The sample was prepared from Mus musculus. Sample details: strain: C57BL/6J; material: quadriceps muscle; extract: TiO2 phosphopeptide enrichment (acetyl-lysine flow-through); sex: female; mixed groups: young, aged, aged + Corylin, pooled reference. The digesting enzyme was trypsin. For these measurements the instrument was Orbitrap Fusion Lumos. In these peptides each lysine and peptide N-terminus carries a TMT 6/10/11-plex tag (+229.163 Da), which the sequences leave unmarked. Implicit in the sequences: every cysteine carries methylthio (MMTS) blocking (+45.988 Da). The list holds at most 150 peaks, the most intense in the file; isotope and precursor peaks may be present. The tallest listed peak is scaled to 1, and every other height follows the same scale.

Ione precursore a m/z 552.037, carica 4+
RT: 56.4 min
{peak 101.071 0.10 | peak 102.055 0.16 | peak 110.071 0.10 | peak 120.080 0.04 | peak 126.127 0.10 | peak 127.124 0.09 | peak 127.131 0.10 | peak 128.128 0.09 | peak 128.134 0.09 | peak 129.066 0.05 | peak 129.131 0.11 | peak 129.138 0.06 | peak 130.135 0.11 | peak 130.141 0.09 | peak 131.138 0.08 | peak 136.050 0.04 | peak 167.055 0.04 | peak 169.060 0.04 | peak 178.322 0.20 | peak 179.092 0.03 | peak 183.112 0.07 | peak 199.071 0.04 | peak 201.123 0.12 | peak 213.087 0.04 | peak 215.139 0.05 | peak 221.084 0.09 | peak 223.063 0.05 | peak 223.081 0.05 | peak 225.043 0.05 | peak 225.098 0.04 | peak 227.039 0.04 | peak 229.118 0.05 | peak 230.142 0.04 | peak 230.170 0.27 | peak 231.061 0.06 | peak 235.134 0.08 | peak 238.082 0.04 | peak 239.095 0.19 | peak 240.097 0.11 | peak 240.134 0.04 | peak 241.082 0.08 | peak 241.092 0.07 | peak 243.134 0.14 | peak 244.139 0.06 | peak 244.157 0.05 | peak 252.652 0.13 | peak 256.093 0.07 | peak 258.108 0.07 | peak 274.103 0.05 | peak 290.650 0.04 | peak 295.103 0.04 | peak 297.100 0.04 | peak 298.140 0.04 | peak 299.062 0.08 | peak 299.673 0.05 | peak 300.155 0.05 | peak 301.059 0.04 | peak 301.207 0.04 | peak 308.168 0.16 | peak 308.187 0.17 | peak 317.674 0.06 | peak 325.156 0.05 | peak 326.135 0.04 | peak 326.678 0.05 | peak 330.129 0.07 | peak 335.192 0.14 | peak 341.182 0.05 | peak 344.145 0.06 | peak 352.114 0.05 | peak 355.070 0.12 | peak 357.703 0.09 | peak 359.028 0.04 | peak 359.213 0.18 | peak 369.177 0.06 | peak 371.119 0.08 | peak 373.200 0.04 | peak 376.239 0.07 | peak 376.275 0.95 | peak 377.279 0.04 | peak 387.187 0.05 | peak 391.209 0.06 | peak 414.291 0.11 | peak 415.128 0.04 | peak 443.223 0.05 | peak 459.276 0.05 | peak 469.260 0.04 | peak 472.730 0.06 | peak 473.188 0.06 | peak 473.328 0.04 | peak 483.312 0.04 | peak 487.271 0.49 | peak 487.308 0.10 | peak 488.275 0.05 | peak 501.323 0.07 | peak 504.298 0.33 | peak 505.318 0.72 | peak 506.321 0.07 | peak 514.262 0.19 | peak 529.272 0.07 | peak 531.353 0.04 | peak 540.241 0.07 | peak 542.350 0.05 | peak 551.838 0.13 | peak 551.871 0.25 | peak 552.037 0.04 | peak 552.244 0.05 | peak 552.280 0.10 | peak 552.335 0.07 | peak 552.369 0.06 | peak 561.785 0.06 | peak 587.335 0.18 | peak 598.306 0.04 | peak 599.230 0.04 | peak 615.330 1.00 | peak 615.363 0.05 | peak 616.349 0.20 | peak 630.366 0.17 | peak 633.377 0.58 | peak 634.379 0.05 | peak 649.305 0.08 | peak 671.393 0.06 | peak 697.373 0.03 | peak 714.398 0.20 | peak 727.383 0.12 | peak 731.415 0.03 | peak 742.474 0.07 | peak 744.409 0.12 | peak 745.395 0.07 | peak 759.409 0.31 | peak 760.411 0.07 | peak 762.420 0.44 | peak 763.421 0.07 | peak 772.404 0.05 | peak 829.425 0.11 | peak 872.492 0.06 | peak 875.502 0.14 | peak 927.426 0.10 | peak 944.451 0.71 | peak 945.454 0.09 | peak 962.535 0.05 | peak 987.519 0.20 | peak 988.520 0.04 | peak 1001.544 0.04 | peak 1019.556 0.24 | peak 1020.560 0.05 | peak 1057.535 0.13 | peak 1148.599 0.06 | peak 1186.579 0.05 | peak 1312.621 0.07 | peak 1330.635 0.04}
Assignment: EQQVDDLEGSLEQEK, probability 99%
PTMs: only the fixed ones; Molecular formula: C87[13C]8H155N21[15N]2O36; Theoretical neutral mass: 2204.1214 Da; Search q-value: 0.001; Peptide ends: one end was not made by the enzyme; Residues whose order the peaks leave open: none
Fragment matches: 101.071 immonium Q; 102.055 immonium E; 126.127 reporter ion; 127.124 reporter ion; 127.131 reporter ion; 128.128 reporter ion; 128.134 reporter ion; 129.131 reporter ion; 129.138 reporter ion; 130.135 reporter ion; 130.141 reporter ion; 131.138 reporter ion; 183.112 internal SL-H2O; 201.123 internal SL; 215.139 internal LE-CO; 229.118 internal DL; 230.170 whole tag; 231.061 internal DD; 240.097 internal EQ-H2O; 243.134 internal LE; 244.157 y2-H2O²⁺; 256.093 internal EGS-H2O; 258.108 internal EQ; 274.103 internal EGS; 300.155 internal LEG; 308.187 y3-H2O²⁺; 330.129 internal VDD; 344.145 internal DDL; 359.213 b1; 373.200 y4-NH3²⁺; 376.275 y1; 377.279 y1 iso1; 387.187 internal LEGS; 459.276 a2; 469.260 b2-H2O; 473.188 internal DDLE; 487.271 b2; 487.308 y2-H2O; 488.275 b2 iso1; 505.318 y2; 506.321 y2 iso1; 552.037 precursor⁴⁺; 587.335 a3; 598.306 b3-NH3; 615.330 b3; 615.363 y3-H2O; 616.349 y3-NH3; 633.377 y3; 634.379 y3 iso1; 697.373 b4-NH3; 714.398 b4; 744.409 y4-H2O; 745.395 y4-NH3; 762.420 y4; 763.421 y4 iso1; 829.425 b5; 875.502 y5; 927.426 b6-NH3; 944.451 b6; 945.454 b6 iso1; 962.535 y6; 1001.544 y7-H2O; 1019.556 y7; 1020.560 y7 iso1; 1057.535 b7; 1148.599 y8; 1186.579 b8; 1312.621 b10-H2O; 1330.635 b10